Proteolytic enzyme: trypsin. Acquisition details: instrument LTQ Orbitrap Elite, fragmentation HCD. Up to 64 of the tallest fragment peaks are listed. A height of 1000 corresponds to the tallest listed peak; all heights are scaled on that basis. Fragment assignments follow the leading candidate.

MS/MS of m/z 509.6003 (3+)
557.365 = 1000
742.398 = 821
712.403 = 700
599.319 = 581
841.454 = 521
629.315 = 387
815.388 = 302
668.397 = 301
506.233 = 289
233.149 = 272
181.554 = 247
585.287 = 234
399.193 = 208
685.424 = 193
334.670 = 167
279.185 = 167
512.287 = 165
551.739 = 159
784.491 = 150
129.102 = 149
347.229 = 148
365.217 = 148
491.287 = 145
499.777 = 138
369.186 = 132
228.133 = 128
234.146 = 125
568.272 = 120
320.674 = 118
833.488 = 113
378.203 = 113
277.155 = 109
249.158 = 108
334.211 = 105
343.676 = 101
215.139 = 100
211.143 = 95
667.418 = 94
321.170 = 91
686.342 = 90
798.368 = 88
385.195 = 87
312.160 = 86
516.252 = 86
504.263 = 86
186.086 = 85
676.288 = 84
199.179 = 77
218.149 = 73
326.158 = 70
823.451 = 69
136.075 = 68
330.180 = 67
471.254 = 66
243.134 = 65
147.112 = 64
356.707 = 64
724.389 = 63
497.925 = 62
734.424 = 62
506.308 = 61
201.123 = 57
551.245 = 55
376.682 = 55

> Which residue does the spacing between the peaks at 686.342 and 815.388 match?
The two peaks differ by 129.046; this matches glutamate (E), residue mass 129.043.

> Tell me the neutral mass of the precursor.
M = (m/z − 1.00728) × 3 = 1525.779 Da.

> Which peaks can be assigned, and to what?
y1 = 147.112; y2 = 218.149; y3 = 365.217; y4 = 512.287; y5 = 599.319; y6 = 712.403; y6++ = 356.707; y7 = 841.454; b4 = 471.254; b6 = 686.342; b6++ = 343.676; b7 = 815.388; y1-H2O = 129.102; y2-NH3 = 201.123; b5-NH3 = 568.272; b6-H2O++ = 334.670; b7-NH3 = 798.368; b7-H2O++ = 399.193

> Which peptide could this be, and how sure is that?
KLDNNTELSFFAK (prob. 99%)